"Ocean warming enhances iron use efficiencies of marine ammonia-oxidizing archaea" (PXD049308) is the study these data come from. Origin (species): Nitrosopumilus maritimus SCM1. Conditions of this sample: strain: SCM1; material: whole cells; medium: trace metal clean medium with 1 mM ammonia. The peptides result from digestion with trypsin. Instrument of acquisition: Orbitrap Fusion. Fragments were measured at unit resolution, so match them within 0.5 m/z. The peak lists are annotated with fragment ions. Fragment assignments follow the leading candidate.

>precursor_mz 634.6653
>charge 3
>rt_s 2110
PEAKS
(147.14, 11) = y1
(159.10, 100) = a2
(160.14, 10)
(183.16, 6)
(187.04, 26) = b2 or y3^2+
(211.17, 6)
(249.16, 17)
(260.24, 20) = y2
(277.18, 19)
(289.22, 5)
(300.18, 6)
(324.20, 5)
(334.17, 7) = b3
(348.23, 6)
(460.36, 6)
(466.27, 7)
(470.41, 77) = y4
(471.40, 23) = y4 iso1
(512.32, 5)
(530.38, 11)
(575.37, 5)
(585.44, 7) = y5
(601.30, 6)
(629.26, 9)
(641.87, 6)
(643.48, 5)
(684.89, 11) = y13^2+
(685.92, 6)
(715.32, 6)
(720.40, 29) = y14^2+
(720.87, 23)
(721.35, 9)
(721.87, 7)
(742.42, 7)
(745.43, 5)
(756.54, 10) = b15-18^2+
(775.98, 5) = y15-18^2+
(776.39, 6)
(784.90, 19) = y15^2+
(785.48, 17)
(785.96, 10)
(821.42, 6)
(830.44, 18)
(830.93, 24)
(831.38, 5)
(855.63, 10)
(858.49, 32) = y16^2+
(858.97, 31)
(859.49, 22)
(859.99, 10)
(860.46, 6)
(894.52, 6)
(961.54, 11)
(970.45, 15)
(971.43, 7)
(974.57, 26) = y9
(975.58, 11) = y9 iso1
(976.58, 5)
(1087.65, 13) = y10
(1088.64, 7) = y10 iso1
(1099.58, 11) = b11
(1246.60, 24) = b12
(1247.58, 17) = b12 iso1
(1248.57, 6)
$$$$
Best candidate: SVFEASGHLGNFADPIIK
Match confidence: high, 99%
Modifications: none
Chemical formula: C87H132N22O26
Monoisotopic mass: 1900.9683 Da
Precursor mass error: +3.0 ppm
Bonds covered: 12 of 17
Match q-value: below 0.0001
Stretches of unproven order: S1-V2, S6-H8, G10-N11, P15-I16